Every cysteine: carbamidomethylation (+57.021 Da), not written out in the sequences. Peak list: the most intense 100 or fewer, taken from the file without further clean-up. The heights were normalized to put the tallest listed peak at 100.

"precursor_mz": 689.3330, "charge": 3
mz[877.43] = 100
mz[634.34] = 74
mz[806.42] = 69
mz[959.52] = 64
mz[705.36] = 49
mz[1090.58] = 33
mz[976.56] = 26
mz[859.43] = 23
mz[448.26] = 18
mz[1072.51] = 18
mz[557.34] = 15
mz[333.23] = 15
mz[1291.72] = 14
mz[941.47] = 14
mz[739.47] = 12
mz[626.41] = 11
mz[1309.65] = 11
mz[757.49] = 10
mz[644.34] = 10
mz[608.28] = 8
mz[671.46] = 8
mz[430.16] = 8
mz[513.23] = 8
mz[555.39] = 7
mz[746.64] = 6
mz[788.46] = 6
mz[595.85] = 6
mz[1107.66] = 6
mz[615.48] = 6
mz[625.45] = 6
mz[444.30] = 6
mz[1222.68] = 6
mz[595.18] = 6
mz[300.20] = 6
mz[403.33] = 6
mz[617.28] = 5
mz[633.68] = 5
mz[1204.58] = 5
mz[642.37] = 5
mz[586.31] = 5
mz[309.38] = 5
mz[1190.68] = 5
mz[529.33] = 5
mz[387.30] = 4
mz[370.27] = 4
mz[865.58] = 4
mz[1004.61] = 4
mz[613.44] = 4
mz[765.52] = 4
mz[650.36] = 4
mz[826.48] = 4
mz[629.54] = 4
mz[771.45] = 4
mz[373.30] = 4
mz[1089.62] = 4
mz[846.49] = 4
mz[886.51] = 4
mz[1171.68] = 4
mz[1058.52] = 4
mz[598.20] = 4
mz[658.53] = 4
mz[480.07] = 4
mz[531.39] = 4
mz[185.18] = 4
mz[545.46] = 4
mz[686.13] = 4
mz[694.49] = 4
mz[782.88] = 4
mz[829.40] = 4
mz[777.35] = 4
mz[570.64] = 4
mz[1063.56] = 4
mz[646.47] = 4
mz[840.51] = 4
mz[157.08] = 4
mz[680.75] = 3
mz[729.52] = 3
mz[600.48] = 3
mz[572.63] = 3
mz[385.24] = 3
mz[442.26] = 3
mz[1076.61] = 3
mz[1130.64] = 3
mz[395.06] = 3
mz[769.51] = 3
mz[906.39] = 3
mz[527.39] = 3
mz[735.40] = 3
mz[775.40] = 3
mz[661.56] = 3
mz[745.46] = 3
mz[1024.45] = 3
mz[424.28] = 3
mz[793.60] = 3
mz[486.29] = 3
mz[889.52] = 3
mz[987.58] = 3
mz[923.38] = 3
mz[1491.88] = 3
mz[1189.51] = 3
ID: unassigned

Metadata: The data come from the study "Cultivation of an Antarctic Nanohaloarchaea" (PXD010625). Experimental condition: run type: fraction series; organism: Candidatus Nanohaloarchaeum antarcticus with Halorubrum lacusprofundi (enrichment co-culture); material: cells (whole cell protein extract); extract: SDS-PAGE gel slice, in-gel trypsin digest; fraction: gel slice 95-175 kDa. enzyme=trypsin. Analysis was carried out on Orbitrap Fusion Lumos. Fragments were measured at unit resolution, so match them within 0.5 m/z.